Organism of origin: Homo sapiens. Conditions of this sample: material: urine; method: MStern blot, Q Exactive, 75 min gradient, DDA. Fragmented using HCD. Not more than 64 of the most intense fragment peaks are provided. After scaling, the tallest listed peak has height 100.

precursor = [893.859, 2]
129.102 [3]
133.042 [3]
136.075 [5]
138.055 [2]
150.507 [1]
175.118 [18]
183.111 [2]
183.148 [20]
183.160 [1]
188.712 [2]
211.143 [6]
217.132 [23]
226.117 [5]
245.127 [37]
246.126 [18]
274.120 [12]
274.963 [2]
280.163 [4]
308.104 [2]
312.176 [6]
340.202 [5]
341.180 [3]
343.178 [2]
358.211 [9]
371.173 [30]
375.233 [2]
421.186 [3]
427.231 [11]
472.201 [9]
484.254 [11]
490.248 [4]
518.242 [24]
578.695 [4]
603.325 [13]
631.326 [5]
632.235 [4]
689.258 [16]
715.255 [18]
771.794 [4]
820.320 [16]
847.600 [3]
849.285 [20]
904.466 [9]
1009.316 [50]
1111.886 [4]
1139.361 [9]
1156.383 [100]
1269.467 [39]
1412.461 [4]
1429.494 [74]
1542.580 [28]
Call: FPIC(cam)IFC(cam)C(cam)GC(cam)C(cam)HR
Posterior probability: 99%
PTMs: carbamidomethylation on C4, carbamidomethylation on C7, carbamidomethylation on C8, carbamidomethylation on C10 and carbamidomethylation on C11
Chemical formula: C74H111N23O19S5
Monoisotopic mass: 1785.7030 Da
Intensity explained: 91%
Bond coverage: 12 of 12
Species: Homo sapiens
Residues the ladder does not order: none
Interpreted peaks:
  133.042 immonium C(cam)
  175.118 y1
  183.148 PI-CO internal
  211.143 PI internal
  217.132 a2
  245.127 b2
  246.126 IC(cam)-CO internal
  274.120 IC(cam) internal
  308.104 FC(cam) internal
  312.176 y2
  340.202 b3-H2O
  358.211 b3
  371.173 PIC(cam) internal
  421.186 C(cam)IF internal
  472.201 y3
  484.254 PIC(cam)I internal
  490.248 a4
  518.242 b4
  578.695 y8²⁺
  603.325 a5
  631.326 b5
  632.235 y4
  689.258 y5
  715.255 y10²⁺
  771.794 y11²⁺
  820.320 y12²⁺
  849.285 y6
  1009.316 y7
  1139.361 y8-NH3
  1156.383 y8
  1269.467 y9
  1412.461 y10-NH3
  1429.494 y10
  1542.580 y11